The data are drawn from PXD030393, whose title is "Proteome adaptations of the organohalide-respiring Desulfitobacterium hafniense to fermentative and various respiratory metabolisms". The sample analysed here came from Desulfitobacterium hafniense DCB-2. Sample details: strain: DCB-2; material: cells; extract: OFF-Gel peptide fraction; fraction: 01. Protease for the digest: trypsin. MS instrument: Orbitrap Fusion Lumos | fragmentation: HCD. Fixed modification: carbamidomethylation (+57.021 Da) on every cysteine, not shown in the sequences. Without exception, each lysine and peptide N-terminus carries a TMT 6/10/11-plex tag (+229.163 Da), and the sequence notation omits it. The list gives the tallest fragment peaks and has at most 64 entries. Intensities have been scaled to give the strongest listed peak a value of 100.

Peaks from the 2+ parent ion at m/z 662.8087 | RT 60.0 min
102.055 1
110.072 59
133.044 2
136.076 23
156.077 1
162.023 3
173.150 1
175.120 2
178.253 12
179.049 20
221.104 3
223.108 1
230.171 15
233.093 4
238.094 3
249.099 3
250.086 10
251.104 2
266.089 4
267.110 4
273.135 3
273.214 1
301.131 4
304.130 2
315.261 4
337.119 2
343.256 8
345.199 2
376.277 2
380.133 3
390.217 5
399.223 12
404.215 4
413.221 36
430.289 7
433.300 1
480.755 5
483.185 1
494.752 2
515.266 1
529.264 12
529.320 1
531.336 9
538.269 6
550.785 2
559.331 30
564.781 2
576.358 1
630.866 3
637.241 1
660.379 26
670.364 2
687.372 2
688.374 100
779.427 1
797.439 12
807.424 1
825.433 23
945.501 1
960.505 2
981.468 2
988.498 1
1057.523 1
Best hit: LSEEHYSAC
How sure: high
Other candidates: none found
Molecular formula: C53[13C]4H86N13[15N]O20S | Monoisotopic mass: 1323.5968 Da | Precursor error: +4.6 ppm | Share of listed intensity explained: 85% | From protein: Oligopeptide/dipeptide ABC transporter, ATPase subunit (Dhaf_3018, B8FZY0) | Species: Desulfitobacterium hafniense | Order taken from the database: none
Annotation:
688.374: b(4)
110.072: Imm-H
413.221: b(5)^2
559.331: b(3)
660.379: a(4)
136.076: Imm-Y
825.433: b(5)
179.049: y(1)
230.171: tag ion
529.264: b(7)-H2O^2
797.439: a(5)
250.086: y(2)
531.336: a(3)
343.256: b(1)
430.289: b(2)
538.269: b(7)^2
233.093: internal-YS-H2O
301.131: internal-HY
267.110: internal-EH
315.261: a(1)
404.215: b(5)-H2O^2
273.135: internal-HY-CO
249.099: internal-EH-H2O
133.044: Imm-C(cam)
251.104: internal-YS
494.752: b(6)^2
337.119: y(3)
670.364: b(4)-H2O
960.505: a(6)
564.781: b(8)-H2O^2
483.185: internal-SEEH
102.055: Imm-E
223.108: internal-YS-CO
1057.523: b(7)-H2O
988.498: b(6)
637.241: y(5)
807.424: b(5)-H2O